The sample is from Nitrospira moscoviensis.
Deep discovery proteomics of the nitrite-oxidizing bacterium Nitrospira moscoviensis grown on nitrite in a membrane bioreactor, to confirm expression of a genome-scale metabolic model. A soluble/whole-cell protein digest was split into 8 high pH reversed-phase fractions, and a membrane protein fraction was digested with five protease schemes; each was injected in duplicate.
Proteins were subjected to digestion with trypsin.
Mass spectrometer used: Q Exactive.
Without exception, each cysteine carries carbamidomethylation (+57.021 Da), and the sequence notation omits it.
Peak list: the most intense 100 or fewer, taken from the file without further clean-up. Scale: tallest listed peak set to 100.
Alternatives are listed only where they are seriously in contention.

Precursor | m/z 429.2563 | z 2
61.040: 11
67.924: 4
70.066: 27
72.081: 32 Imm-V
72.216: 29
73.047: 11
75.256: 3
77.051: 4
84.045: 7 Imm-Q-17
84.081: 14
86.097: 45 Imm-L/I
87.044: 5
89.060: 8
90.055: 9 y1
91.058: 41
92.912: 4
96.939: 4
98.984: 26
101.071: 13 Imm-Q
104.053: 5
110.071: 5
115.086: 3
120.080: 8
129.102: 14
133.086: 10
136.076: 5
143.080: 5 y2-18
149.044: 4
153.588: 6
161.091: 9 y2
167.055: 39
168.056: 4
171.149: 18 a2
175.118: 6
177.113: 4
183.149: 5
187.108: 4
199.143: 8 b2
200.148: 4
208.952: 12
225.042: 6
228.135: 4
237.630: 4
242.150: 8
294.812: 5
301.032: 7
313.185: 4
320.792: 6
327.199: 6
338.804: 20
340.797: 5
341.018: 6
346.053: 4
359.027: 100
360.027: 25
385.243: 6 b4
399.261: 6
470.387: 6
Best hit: VVSVLQAAA - 0.95
Modified residues: none | Chemical formula: C38H68N10O12 | Error: -4.4 ppm | Share of listed intensity explained: 21% | Bonds covered: 4 of 8 | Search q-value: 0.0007 | Protein match: Ribosomal RNA small subunit methyltransferase G (rsmG, A0A0K2G6Z8) | Location: 205-213 | Organism: Nitrospira moscoviensis | Neutral mass: 856.498 Da